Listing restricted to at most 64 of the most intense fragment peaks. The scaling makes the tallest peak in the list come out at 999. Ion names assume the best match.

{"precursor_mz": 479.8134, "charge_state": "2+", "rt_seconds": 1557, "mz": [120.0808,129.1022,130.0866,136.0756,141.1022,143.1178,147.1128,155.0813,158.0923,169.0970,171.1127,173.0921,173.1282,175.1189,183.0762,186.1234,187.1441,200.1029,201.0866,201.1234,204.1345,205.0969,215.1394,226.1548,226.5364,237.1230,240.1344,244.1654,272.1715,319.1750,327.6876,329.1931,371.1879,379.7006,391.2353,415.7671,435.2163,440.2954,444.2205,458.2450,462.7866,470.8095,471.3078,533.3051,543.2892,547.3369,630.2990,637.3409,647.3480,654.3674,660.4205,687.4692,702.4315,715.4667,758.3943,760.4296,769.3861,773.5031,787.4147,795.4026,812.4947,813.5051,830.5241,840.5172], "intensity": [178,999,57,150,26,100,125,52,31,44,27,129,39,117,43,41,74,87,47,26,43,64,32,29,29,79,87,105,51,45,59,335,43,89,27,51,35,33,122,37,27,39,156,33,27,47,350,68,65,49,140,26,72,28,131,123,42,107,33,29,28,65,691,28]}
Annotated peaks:
147.1128: y1
244.1654: y2
391.2353: y3
547.3369: y4
660.4205: y5
773.5031: y6
830.5241: y7
415.7671: y7++
186.1234: b2
715.4667: b6
129.1022: y1-H2O
130.0866: y1-NH3
226.1548: y2-H2O
813.5051: y7-NH3
169.0970: b2-NH3
687.4692: a6
470.8095: parent-H2O++
440.2954: internal GILR
120.0808: imm(F)
Plausible peptides:
#1 KGILRFPK - 0.99
Chemical formula: C46H79N13O9; Intensity explained: 46%; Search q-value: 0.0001; From protein: Redox-sensing transcriptional repressor Rex (rex, H9UBT4); Residues: 7-14; Species: Fervidobacterium pennivorans; Measured neutral mass: 957.612 Da; Stretches of unproven order: none

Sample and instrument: Derived from Fervidobacterium pennivorans DSM 9078. Protease used: trypsin. For these measurements the instrument was Orbitrap Exploris 480.